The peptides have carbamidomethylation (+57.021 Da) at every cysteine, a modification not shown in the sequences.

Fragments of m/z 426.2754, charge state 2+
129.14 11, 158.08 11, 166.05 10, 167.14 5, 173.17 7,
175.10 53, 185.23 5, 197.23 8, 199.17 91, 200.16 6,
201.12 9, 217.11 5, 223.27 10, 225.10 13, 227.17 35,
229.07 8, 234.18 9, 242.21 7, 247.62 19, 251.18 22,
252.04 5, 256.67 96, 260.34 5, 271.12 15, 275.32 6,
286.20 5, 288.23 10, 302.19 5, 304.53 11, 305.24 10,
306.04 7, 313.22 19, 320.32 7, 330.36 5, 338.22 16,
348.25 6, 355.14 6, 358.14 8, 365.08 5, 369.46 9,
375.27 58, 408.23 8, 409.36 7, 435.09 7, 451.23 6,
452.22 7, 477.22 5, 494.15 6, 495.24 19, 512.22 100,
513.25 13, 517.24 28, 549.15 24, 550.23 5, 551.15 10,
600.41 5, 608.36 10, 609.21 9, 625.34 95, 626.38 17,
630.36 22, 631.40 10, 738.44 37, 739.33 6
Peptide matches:
1. ILIHSLR | toss-up, 40%
2. ILLHSLR | toss-up, 40%
3. LLIHSLR | long shot, 10%
4. LLLHSLR | long shot, 10%
I/L variants: identical fragment masses.
Fragment assignments for the first candidate:
512.22  y(4)
256.67  y(4)++
625.34  y(5)
199.17  a(2)
375.27  y(3)
175.10  y(1)
738.44  y(6)
227.17  b(2)
495.24  y(4)-NH3
313.22  y(5)++
626.38  y(5) 13C
271.12  y(2)-NH3
513.25  y(4) 13C
158.08  y(1)-NH3
288.23  y(2)
608.36  y(5)-NH3
358.14  y(3)-NH3
739.33  y(6) 13C
477.22  b(4)

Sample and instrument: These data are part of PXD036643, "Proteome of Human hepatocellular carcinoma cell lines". In terms of species, the sample is from Homo sapiens. Proteomic profiling of nine commonly used hepatocellular carcinoma cell lines, with each cell line's digest fractionated by high-pH reversed-phase chromatography into six fractions and analysed by data-dependent LC-MS/MS. The aim is a proteome overview of the cell lines and a spectral library for DIA quantification. The runs here are the six fractions of one replicate of the HCCLM3 cell line. Experimental condition: run type: fraction series; strain: HCCLM3; material: cultured cells; health: hepatocellular carcinoma; medium: DMEM with 10% fetal bovine serum; extract: whole-cell lysate tryptic peptides, high-pH reversed-phase fractionated; fraction: 6. Protein cleavage by trypsin. The mass spectrometer used was Q Exactive HF, with HCD as the fragmentation method. Fragment m/z values are accurate only to about 0.5.